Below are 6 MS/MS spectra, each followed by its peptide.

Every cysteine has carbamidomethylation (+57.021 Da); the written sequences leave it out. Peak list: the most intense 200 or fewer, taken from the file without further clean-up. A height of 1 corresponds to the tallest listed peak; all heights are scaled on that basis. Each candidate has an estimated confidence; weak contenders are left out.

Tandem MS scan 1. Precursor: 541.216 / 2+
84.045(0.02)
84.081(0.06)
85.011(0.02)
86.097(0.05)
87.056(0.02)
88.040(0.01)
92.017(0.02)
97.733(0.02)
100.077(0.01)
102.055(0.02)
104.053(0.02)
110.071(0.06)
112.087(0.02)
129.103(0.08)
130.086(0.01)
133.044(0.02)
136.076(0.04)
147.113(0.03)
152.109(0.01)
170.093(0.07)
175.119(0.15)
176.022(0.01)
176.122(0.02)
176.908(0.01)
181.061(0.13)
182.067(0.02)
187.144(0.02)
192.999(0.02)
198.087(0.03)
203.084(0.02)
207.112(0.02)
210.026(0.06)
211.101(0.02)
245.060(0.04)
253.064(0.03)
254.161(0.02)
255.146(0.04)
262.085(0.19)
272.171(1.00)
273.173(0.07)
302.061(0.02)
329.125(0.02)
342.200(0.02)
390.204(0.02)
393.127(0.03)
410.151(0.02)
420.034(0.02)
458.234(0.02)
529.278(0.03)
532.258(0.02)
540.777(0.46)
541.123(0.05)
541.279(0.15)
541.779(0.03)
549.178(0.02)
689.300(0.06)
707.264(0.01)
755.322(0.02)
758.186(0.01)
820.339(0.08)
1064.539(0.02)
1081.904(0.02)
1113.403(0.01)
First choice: NM(ox)MCAADPR
Conf.: secure, 99%
Formula: C40H68N14O15S3
Peaks accounted for:
mz,ion
87.056,a1+
88.040,imm. D
104.053,imm. M
112.087,imm. R-NH3
133.044,imm. C(cam)
175.119,y1+
176.122,y1+ iso1
198.087,b2-CH4SO+
245.060,b2-NH3+
254.161,y2-H2O+
255.146,y2-NH3+
262.085,b2+
272.171,y2+
273.173,y2+ iso1
329.125,b3-CH4SO+
393.127,b3+
458.234,y4+
529.278,y5+
689.300,y6+
820.339,y7+

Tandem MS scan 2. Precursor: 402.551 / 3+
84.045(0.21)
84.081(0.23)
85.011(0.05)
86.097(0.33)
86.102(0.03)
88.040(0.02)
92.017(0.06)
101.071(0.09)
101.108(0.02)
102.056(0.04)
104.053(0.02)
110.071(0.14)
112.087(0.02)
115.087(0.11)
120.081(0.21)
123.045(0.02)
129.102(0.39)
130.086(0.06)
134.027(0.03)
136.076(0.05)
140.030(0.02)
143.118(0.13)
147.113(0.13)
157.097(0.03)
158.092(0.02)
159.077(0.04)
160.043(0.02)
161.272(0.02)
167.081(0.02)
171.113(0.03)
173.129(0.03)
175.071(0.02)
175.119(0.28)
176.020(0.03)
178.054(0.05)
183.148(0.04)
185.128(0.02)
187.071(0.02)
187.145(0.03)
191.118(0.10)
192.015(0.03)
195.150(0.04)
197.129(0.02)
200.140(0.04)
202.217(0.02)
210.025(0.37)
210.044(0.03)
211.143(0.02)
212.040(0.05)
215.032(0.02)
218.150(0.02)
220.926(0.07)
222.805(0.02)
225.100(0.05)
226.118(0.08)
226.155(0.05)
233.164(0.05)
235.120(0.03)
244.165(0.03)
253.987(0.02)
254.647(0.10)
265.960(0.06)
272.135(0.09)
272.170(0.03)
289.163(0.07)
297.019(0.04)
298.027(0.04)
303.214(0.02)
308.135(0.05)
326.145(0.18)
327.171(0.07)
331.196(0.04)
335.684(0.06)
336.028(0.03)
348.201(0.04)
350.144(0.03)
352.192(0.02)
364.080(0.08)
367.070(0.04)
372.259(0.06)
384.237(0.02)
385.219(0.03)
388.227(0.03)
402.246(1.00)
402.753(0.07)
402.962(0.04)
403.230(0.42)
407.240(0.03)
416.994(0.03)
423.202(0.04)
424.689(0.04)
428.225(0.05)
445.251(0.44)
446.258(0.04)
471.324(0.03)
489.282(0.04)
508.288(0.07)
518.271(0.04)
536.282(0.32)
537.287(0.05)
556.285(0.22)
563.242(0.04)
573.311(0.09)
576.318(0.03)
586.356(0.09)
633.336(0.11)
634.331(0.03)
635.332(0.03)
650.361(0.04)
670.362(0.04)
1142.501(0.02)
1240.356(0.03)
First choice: TSHPLPQGVNR
Conf.: secure, 99%
Formula: C51H84N18O16
Peaks accounted for:
mz,ion
84.045,imm. Q-NH3
86.097,imm. L/I
101.071,imm. Q
110.071,imm. H
112.087,imm. R-NH3
158.092,y1-NH3+
175.119,y1+
272.135,y2-NH3+
289.163,y2+
308.135,b3-H2O+
326.145,b3+
327.171,y6-NH3++
335.684,y6++
348.201,int. HPL
388.227,y3+
423.202,b4+
428.225,y4-NH3+
445.251,y4+
446.258,y4+ iso1
508.288,a5+
518.271,b5-H2O+
536.282,b5+
537.287,b5+ iso1
556.285,y5-NH3+
573.311,y5+
633.336,b6+
670.362,y6+

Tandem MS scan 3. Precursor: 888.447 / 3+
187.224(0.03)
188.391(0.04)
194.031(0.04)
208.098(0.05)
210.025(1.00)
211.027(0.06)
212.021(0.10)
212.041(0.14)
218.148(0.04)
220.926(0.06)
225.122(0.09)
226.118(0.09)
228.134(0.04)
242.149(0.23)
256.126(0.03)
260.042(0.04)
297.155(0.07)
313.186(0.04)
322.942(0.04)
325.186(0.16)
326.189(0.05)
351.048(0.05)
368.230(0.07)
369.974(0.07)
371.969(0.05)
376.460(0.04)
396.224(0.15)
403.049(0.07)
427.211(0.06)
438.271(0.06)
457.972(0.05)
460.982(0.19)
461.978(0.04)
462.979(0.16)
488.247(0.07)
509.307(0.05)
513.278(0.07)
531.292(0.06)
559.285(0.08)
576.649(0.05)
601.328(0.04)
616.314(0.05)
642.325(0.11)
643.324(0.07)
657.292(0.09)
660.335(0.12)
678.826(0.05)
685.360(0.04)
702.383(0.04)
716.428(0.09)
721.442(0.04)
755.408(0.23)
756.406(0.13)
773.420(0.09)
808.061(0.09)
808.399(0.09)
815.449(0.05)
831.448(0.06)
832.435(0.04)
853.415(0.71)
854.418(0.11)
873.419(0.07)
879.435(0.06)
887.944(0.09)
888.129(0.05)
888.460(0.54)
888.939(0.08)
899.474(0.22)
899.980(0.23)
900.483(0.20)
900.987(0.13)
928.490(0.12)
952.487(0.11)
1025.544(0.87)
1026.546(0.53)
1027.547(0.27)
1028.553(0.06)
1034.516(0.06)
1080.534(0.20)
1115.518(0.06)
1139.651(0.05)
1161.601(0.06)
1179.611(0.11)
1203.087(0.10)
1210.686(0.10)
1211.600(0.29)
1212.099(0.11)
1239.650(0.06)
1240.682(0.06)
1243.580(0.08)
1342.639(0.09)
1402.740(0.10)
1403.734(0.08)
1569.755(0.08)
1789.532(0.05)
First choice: LQPSKDMSQVNQQVQVPVSHEER
Conf.: probable, 90%
Formula: C111H183N35O39S
Peaks accounted for:
mz,ion
208.098,y3-H2O++
225.122,b2-NH3+
242.149,b2+
313.186,int. PSK
325.186,int. QVP
326.189,int. QVP iso1
427.211,y7++
657.292,y5+
678.826,b12++
808.061,y21+++
808.399,y21+++ iso1
853.415,y7+
854.418,y7+ iso1
952.487,y8+
1080.534,y9+
1161.601,y10-H2O+
1179.611,y10+
1203.087,y21-NH3++
1211.600,y21++
1212.099,y21++ iso1

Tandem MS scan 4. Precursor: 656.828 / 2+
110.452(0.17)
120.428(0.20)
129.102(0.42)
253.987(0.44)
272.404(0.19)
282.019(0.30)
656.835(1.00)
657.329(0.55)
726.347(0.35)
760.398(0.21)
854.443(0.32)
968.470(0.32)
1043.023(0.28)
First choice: TDKNKYESTAR
Conf.: probable, 90%
Formula: C54H89N17O21
Peaks accounted for:
mz,ion
726.347,y6+
854.443,y7+
968.470,y8+

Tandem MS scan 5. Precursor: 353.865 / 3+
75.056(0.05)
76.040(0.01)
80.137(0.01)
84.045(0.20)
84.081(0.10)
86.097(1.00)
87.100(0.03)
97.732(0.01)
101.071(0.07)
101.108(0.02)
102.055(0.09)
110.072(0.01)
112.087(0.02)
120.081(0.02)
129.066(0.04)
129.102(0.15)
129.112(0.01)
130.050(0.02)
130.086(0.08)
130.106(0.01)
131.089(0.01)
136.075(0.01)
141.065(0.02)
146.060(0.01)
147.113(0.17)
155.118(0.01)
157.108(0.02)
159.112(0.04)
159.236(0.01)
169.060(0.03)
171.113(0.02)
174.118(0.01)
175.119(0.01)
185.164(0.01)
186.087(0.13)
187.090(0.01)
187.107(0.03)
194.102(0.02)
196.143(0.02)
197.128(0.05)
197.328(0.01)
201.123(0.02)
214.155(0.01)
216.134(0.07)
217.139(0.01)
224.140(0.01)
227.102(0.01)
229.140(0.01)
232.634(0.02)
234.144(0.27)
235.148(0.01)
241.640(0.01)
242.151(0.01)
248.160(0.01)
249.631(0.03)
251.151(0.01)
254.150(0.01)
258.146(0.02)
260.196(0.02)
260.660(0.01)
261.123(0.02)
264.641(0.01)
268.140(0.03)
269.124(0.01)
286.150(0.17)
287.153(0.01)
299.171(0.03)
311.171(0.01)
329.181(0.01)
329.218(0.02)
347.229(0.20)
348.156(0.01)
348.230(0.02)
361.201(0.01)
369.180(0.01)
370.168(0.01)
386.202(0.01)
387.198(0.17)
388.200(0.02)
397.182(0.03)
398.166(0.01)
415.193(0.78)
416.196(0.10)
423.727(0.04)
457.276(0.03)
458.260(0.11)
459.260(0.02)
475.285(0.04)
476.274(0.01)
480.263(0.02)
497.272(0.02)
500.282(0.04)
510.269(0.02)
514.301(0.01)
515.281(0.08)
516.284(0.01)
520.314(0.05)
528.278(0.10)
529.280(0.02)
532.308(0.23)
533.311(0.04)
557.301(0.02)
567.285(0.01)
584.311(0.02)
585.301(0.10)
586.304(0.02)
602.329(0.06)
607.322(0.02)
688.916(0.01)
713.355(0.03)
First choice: REELGQLSK
Conf.: secure, 99%
Formula: C44H78N14O16
Peaks accounted for:
mz,ion
84.045,imm. E-H2O
84.081,imm. K-NH3
86.097,imm. L/I
87.100,imm. L/I iso1
101.071,imm. Q
101.108,imm. K
102.055,imm. E
112.087,imm. R-NH3
129.102,y1-H2O+
129.112,a1+
130.086,y1-NH3+
131.089,y1-NH3+ iso1
147.113,y1+
171.113,int. LG
174.118,y3++
186.087,int. GQ
187.090,int. GQ iso1
201.123,int. LS
214.155,int. QL-CO
216.134,y2-H2O+
217.139,y2-H2O+ iso1
229.140,y4-H2O++
234.144,y2+
235.148,y2+ iso1
242.151,int. QL
258.146,y5-NH3++
264.641,b4++
268.140,b2-H2O+
269.124,b2-NH3+
286.150,b2+
287.153,b2+ iso1
299.171,int. LGQ
311.171,int. QLS-H2O
329.181,int. QLS
329.218,y3-H2O+
347.229,y3+
348.230,y3+ iso1
386.202,int. GQLS
387.198,a3+
388.200,a3+ iso1
397.182,b3-H2O+
398.166,b3-NH3+
415.193,b3+
416.196,b3+ iso1
457.276,y4-H2O+
458.260,y4-NH3+
459.260,y4-NH3+ iso1
475.285,y4+
500.282,a4+
510.269,b4-H2O+
514.301,y5-H2O+
515.281,y5-NH3+
516.284,y5-NH3+ iso1
528.278,b4+
529.280,b4+ iso1
532.308,y5+
533.311,y5+ iso1
557.301,a5+
567.285,b5-H2O+
585.301,b5+
586.304,b5+ iso1
713.355,b6+

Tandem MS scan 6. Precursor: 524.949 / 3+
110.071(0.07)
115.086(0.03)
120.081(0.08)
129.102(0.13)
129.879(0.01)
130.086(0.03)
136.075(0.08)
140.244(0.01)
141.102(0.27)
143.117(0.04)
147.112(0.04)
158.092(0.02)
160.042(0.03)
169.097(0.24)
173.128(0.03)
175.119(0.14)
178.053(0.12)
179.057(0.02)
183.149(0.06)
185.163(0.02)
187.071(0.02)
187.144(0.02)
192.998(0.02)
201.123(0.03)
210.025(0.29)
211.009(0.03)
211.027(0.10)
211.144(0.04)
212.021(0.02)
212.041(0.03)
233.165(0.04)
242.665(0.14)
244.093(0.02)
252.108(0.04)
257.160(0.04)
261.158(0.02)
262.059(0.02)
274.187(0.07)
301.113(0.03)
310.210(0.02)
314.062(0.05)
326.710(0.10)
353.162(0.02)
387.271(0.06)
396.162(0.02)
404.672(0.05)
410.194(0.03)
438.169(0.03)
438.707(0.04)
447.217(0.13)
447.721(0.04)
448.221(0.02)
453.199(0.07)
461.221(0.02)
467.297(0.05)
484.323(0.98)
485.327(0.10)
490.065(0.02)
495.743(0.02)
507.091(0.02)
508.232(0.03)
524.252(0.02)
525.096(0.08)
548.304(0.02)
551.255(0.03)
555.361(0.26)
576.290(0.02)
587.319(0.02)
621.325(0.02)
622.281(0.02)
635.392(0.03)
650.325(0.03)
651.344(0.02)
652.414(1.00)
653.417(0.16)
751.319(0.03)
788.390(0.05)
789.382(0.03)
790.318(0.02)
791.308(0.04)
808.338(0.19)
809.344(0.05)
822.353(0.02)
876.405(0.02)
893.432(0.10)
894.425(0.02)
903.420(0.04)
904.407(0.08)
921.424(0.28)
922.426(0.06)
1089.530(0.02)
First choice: KNKLASGEELGDGVR
Conf.: probable, 85%
Formula: C65H113N21O24
Peaks accounted for:
mz,ion
158.092,y1-NH3+
175.119,y1+
242.665,b4++
257.160,y2-NH3+
274.187,y2+
467.297,b4-NH3+
484.323,b4+
485.327,b4+ iso1
555.361,b5+
650.325,b13++

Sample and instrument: Sample origin: Arabidopsis thaliana. Protein digestion was performed with trypsin.